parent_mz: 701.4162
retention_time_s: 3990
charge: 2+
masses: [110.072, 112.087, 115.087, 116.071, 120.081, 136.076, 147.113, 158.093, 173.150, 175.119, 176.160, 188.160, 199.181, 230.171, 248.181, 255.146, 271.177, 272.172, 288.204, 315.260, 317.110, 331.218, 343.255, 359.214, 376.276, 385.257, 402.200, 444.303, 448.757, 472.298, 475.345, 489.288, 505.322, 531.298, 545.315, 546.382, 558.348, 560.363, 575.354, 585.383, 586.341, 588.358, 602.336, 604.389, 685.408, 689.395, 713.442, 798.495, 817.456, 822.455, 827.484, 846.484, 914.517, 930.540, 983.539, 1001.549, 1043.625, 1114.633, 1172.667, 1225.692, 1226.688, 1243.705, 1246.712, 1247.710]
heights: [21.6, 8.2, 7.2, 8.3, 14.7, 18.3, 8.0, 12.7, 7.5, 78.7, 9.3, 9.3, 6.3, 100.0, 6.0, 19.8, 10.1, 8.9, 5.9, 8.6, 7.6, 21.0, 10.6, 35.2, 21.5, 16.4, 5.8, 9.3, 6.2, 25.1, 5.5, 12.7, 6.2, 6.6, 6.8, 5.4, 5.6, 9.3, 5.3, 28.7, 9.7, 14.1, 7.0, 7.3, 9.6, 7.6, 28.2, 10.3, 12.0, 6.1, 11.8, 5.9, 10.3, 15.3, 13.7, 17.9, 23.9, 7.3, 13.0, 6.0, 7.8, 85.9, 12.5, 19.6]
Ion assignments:
mz,ion
175.12,y1
288.20,y2
575.35,y5
689.40,y6
817.46,y7
930.54,y8
1043.63,y9
359.21,b1
472.30,b2
585.38,b3
713.44,b4
827.48,b5
914.52,b6
1001.55,b7
1114.63,b8
158.09,y1-NH3
271.18,y2-NH3
983.54,b7-H2O
331.22,a1
444.30,a2
402.20,internal NSSL
112.09,imm(R-NH3)
230.17,whole tag
Proposed sequence: [TMT6plex]-ELLQNSSLIR - 99%
Monoisotopic mass: 1400.8190 Da; Cleavages seen: 9 of 9; Protein: Heat shock protein 75 kDa, mitochondrial (Trap1, A1Z6L9); Protein's organism: Drosophila melanogaster; Neutral mass: 1400.818 Da; Stretches of unproven order: none

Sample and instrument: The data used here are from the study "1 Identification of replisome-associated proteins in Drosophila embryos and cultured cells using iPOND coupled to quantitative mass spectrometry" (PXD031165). The analysed material came from Drosophila melanogaster. Recorded for this sample: extract: iPOND streptavidin pull-down of EdU-labelled nascent chromatin; multiplexed conditions: EdU pulse and thymidine chase replicates. The proteins were cleaved with trypsin. Fragmentation type: HCD.